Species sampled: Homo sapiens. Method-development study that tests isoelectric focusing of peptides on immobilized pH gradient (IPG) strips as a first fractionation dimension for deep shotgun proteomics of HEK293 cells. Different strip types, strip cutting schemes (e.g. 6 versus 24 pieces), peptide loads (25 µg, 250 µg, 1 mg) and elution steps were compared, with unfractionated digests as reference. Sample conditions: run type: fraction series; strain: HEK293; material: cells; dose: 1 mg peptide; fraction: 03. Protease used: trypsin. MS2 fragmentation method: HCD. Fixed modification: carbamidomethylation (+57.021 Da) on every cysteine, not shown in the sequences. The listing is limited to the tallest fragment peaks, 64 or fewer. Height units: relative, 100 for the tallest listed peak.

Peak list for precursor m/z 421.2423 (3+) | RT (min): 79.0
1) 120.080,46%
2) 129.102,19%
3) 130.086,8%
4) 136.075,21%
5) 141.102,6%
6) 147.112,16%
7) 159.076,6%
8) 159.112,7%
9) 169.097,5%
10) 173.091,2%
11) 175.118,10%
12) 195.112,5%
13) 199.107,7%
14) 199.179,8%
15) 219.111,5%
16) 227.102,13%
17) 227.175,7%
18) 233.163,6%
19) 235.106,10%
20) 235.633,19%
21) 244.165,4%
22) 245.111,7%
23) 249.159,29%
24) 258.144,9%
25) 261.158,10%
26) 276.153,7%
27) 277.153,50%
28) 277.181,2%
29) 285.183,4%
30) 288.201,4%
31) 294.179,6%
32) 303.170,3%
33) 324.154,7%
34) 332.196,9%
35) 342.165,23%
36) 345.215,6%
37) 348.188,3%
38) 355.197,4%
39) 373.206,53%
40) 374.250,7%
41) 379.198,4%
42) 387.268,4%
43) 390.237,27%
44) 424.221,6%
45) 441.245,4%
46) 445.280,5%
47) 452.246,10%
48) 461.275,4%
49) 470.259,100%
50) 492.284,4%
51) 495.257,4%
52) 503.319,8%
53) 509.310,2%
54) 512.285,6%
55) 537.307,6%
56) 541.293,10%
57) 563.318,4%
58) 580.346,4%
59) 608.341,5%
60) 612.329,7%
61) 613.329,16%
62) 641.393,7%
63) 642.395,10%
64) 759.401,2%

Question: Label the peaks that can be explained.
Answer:
147.112  y1 +K
276.153  y2 +E
373.206  y3 +P
470.259  y4 +P
235.633  y4++
541.293  y5 +A
612.329  y6 +A
759.401  y7 +F
277.153  b2 +LY
390.237  b3 +I
503.319  b4 +L
129.102  y1-H2O
130.086  y1-NH3
258.144  y2-H2O
355.197  y3-H2O
452.246  y4-H2O
249.159  a2
141.102  AP-CO internal
169.097  AP internal
195.112  PP internal
199.107  PE-CO internal
199.179  IL-CO internal
219.111  FA internal
227.102  PE internal
227.175  IL internal
233.163  LF-CO internal
261.158  LF internal
324.154  PPE internal
332.196  LFA internal
445.280  ILFA internal
537.307  YILF internal
120.080  imm(F)
136.075  imm(Y)

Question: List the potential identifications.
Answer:
#1 LYILFAAPPEK | very strong

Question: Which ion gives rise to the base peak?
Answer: The ion observed at m/z 470.259 is y4. It represents the last 4 residues (PPEK), charge 1+.

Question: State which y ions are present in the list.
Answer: y1, y2, y3, y4, y5, y6 and y7.

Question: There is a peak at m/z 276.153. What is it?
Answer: The ion observed at m/z 276.153 is y2. It represents the last 2 residues (EK), charge 1+.